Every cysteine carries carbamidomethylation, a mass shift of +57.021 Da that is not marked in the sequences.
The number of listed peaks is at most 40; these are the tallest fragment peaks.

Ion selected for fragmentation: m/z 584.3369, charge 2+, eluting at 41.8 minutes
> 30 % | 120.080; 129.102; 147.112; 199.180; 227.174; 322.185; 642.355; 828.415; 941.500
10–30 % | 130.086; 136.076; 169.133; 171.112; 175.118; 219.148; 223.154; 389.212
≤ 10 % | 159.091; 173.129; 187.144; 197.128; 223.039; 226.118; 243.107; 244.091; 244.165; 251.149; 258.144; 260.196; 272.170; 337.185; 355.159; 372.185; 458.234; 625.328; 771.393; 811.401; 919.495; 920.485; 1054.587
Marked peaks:
- y(1), 147.11
- y(3), 389.21
- y(6), 642.36
- y(7), 771.39
- y(8), 828.42
- y(9), 941.50
- y(10), 1054.59
- b(2), 227.17
- y(1)-H2O, 129.10
- y(1)-NH3, 130.09
- y(2)-NH3, 258.14
- y(3)-NH3, 372.19
- y(6)-NH3, 625.33
- a(2), 199.18
- int(PV-CO), 169.13
- int(LG), 171.11
- int(PV), 197.13
- int(NQ), 243.11
- int(GEG), 244.09
Putative peptide: ILLGEGPVNQK [0.99]
Molecular formula: C52H90N14O16
Precursor error: -5.7 ppm
Share of listed intensity explained: 64%
Bonds covered: 7 of 10
Protein: Zinc finger HIT domain-containing protein 2 (Znhit2, Q9QY66)
Residues: 289-299
Species: Mus musculus
Order taken from the database: G6-V8, N9-Q10

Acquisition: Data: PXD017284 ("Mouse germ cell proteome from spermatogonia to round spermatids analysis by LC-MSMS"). Sample origin: Mus musculus. Sample details: material: male germ cells; fraction: fraction 3. Cleaved with trypsin. Acquired on Q Exactive HF with HCD.